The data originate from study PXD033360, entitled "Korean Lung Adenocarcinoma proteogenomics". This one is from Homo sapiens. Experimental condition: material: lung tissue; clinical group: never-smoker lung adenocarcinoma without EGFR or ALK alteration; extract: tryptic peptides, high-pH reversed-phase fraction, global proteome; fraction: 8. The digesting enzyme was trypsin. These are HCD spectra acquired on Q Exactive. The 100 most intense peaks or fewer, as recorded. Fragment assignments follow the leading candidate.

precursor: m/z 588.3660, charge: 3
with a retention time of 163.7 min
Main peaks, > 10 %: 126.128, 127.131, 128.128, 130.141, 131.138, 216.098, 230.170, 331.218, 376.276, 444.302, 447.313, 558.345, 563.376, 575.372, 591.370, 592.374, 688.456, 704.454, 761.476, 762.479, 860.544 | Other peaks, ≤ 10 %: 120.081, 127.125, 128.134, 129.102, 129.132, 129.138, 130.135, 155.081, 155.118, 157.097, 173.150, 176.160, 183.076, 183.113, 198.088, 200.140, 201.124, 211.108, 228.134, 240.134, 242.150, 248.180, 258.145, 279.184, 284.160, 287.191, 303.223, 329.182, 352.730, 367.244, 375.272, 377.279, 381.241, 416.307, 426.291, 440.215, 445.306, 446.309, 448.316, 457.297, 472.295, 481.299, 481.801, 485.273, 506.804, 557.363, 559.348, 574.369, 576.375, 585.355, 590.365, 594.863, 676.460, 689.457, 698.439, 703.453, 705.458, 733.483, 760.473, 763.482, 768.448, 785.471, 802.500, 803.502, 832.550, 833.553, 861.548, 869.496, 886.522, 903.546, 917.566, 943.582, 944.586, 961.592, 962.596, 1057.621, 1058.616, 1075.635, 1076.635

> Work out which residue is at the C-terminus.
It is lysine (K).

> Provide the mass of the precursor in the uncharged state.
1762.076 Da [(m/z − 1.00728) × 3].

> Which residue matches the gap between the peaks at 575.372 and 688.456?
A residue mass of 113.084, that of leucine or isoleucine (L/I), matches the observed gap of 113.084.

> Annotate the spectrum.
| m/z | ion |
|---|---|
| 376.276 | y1 +K(tmt) |
| 447.313 | y2 +A |
| 575.372 | y3 +Q |
| 688.456 | y4 +L |
| 802.500 | y5 +N |
| 903.546 | y6 +T |
| 331.218 | b1 +(tmt)-T |
| 444.302 | b2 +L |
| 591.370 | b3 +F |
| 704.454 | b4 +L |
| 761.476 | b5 +G |
| 860.544 | b6 +V |
| 961.592 | b7 +T |
| 1075.635 | b8 +N |
| 557.363 | y3-H2O |
| 558.345 | y3-NH3 |
| 785.471 | y5-NH3 |
| 886.522 | y6-NH3 |
| 426.291 | b2-H2O |
| 943.582 | b7-H2O |
| 1057.621 | b8-H2O |
| 303.223 | a1 |
| 416.307 | a2 |
| 563.376 | a3 |
| 676.460 | a4 |
| 733.483 | a5 |
| 832.550 | a6 |
| 129.102 | int GV-CO |
| 157.097 | int GV |
| 183.113 | int VT-H2O |
| 198.088 | int TN-H2O |
| 200.140 | int NL-CO |
| 201.124 | int VT |
| 216.098 | int TN |
| 228.134 | int NL |
| 240.134 | int GVT-H2O |
| 242.150 | int LQ |
| 258.145 | int GVT |
| 329.182 | int TNL |
| 120.081 | imm(F) |
| 230.170 | cleaved tag |
| 126.128 | reporter |
| 127.125 | reporter |
| 127.131 | reporter |
| 128.128 | reporter |
| 128.134 | reporter |
| 129.132 | reporter |
| 129.138 | reporter |
| 130.135 | reporter |
| 130.141 | reporter |
| 131.138 | reporter |
| 377.279 | y1+i |
| 445.306 | b2+i |
| 448.316 | y2+i |
| 559.348 | y3-NH3+i |
| 576.375 | y3+i |
| 592.374 | b3+i |
| 689.457 | y4+i |
| 705.458 | b4+i |
| 762.479 | b5+i |
| 763.482 | b5+2i |
| 803.502 | y5+i |
| 833.553 | a6+i |
| 861.548 | b6+i |
| 944.586 | b7-H2O+i |
| 962.596 | b7+i |
| 1058.616 | b8-H2O+i |
| 1076.635 | b8+i |

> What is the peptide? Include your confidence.
(tmt)-TLFLGVTNLQAK(tmt)
Confidence: very high, 99%

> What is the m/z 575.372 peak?
Identity of m/z 575.372: y3 - the last 3 residues (QAK), charge 1+.